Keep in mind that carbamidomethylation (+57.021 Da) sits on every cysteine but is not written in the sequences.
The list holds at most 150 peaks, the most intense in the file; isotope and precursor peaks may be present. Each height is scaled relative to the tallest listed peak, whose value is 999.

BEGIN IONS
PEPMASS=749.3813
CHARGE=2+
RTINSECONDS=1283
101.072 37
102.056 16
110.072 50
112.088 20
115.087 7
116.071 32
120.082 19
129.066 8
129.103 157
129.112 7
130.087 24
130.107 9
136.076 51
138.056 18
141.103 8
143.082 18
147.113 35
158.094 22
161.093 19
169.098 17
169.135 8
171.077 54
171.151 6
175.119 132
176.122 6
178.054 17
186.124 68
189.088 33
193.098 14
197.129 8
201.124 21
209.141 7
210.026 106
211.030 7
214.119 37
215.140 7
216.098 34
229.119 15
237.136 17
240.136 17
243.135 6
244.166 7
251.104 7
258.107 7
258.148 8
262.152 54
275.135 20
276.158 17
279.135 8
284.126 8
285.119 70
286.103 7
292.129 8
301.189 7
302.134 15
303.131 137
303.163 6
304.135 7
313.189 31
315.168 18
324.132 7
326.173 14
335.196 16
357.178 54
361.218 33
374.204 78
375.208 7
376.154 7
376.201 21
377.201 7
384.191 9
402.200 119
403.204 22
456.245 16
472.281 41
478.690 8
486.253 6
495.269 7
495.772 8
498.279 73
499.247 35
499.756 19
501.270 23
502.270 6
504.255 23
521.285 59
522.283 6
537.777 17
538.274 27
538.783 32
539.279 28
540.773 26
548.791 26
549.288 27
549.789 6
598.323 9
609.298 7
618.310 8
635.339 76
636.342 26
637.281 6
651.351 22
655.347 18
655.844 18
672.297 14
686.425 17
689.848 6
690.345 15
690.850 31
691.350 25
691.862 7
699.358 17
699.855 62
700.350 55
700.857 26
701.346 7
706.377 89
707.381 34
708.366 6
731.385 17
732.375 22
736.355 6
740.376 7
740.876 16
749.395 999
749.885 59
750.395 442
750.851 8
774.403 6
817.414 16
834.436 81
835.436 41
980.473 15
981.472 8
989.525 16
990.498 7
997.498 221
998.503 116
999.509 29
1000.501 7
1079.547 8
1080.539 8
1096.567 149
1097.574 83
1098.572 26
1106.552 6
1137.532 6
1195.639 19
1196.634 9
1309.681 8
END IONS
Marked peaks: 101.072: imm. Q, 110.072: imm. H, 112.088: imm. R-NH3, 129.112: imm. R, 136.076: imm. Y, 158.094: y1-NH3, 161.093: a2, 171.077: b2-H2O, 175.119: y1, 176.122: y1 isotope, 186.124: int(NV-CO), 189.088: b2, 209.141: int(HV-CO), 214.119: int(NV), 216.098: int(TN), 237.136: int(HV), 262.152: y2, 275.135: a3, 285.119: b3-H2O, 286.103: b3-NH3, 292.129: int(YQ), 303.131: b3, 304.135: b3 isotope, 313.189: int(NVV), 315.168: int(TNV), 361.218: y3, 374.204: a4, 375.208: a4 isotope, 384.191: b4-H2O, 402.200: b4, 403.204: b4 isotope, 498.279: y4, 501.270: b5, 502.270: b5 isotope, 548.791: y9++, 549.288: y9++ isotope, 549.789: y9++ 2nd isotope, 598.323: y10++, 618.310: y5-NH3, 635.339: y5, 636.342: y5 isotope, 655.347: y11++, 655.844: y11++ isotope, 706.377: y6, 707.381: y6 isotope, 740.376: precursor-H2O++, 740.876: precursor-NH3++, 817.414: y7-NH3, 834.436: y7, 835.436: y7 isotope, 980.473: y8-NH3, 981.472: y8-NH3 isotope, 997.498: y8, 998.503: y8 isotope, 999.509: y8 2nd isotope, 1079.547: y9-NH3, 1096.567: y9, 1097.574: y9 isotope, 1098.572: y9 2nd isotope, 1195.639: y10, 1196.634: y10 isotope, 1309.681: y11
Call: STNVVYQAHHVSR
Match confidence: high, 99%
Precursor error: -0.3 ppm
Bonds covered: 11 of 12
Protein match: Bifunctional 3'-phosphoadenosine 5'-phosphosulfate synthase 2 (PAPSS2, O95340)
Position in protein: 15-27
Precursor neutral mass: 1496.748 Da
Residues whose order the peaks leave open: S1-T2

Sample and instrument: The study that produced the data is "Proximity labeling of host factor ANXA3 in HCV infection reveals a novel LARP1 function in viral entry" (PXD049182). Recorded for this sample: organism: Homo sapiens; hepatitis C virus; strain: Huh7.5; material: cell lysate streptavidin pull-down; extract: biotinylated proteins, streptavidin enrichment, in-gel trypsin digest. Digestion was done with trypsin. Data were collected with HCD fragmentation on Q Exactive.